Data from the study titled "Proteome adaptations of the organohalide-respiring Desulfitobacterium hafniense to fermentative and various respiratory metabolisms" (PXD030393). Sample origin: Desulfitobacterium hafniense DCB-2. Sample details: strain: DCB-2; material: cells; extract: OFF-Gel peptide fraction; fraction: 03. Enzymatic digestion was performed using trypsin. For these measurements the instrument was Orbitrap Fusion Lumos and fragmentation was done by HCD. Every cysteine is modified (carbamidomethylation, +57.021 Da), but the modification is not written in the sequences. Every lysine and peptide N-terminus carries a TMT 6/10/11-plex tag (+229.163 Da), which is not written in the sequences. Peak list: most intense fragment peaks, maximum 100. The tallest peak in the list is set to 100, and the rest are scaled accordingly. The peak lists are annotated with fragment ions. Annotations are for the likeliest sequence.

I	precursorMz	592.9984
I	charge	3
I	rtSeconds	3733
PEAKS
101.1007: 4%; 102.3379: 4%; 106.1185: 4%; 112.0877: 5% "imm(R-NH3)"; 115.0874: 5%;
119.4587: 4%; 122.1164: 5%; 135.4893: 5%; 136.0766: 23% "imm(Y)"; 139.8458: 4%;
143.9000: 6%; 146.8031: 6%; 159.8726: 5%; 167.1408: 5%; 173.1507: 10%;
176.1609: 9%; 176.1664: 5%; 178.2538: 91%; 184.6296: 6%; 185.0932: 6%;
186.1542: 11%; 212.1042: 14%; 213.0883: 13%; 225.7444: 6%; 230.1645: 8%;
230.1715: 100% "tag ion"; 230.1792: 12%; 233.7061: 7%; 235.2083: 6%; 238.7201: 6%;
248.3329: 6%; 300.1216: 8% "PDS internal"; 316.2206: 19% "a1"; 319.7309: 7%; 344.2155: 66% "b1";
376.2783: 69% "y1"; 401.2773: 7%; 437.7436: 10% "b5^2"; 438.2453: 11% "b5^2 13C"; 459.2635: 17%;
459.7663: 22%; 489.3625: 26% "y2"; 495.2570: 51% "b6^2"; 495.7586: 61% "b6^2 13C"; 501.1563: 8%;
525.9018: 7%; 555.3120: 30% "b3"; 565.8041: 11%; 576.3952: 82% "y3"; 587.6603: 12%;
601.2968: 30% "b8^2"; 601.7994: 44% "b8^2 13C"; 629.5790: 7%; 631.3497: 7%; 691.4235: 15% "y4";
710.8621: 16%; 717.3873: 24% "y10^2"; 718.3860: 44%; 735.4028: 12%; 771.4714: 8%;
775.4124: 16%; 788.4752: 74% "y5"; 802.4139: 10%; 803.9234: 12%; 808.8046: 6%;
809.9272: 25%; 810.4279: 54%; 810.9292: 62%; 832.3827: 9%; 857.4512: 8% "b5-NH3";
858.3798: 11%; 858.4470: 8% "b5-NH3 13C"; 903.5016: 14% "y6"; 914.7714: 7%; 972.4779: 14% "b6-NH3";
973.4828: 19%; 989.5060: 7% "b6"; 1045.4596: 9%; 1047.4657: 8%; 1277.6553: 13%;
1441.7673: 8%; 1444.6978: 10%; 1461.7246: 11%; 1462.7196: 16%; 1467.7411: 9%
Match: NPNYRDPDSIK [firm]
Formula: C72[13C]8H127N19[15N]2O24
Calculated mass: 1775.9572 Da
Intensity explained: 51%
Backbone bonds with an ion: 8 of 10
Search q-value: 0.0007